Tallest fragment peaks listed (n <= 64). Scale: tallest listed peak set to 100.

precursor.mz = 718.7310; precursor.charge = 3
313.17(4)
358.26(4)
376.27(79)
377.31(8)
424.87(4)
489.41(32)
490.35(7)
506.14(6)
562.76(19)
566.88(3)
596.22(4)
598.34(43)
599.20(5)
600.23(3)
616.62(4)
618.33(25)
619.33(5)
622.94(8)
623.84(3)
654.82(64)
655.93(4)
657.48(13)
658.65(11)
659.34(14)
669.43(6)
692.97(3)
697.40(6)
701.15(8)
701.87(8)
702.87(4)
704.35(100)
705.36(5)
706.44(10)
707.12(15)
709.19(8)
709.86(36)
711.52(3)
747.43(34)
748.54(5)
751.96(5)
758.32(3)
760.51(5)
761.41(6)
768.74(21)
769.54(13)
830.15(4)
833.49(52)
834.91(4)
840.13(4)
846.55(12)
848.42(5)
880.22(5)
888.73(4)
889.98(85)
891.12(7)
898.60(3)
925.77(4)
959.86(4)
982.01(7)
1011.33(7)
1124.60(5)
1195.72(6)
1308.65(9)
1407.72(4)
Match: (+229.16)-EAAM(+15.99)EAYIALVEELK(+229.16)
Assignment confidence: almost certain
Modified residues: a TMT 6/10/11-plex tag on the N-terminus, oxidation on M4 and a TMT 6/10/11-plex tag on K15
Mass error: +0.7 ppm
Cleavages seen: 10 of 14
Protein: Acyl-CoA-binding protein (PAPYR_9084, A0ABQ8U9A5)
Position in protein: 207-221
Organism: Paratrimastix pyriformis
Observed mass: 2153.171 Da
Fragment assignments: 704.35 [b11 2+] | 889.98 [b14 2+] | 376.27 [y1] | 654.82 [b10 2+] | 833.49 [b13 2+] | 598.34 [b9 2+] | 747.43 [y4] | 489.41 [y2] | 618.33 [y3] | 768.74 [b12 2+] | 562.76 [b8 2+] | 846.55 [y5] | 1308.65 [b10] | 377.31 [y1 isotope] | 490.35 [y2 isotope] | 1011.33 [b7] | 1195.72 [b9] | 506.14 [b7 2+] | 748.54 [y4 isotope] | 619.33 [y3 isotope] | 848.42 [b6] | 1124.60 [b8] | 1407.72 [b11] | 358.26 [y1-H2O] | 898.60 [y14 2+]

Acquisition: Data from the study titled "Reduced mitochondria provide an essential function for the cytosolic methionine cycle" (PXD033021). Organism(s): Paratrimastix pyriformis. Experimental condition: material: cells; tmt channels: differential centrifugation subcellular fractions (LOPIT). Protein cleavage by trypsin. How were the spectra acquired? On Orbitrap Fusion, using CID. Fragment m/z values are accurate only to about 0.5.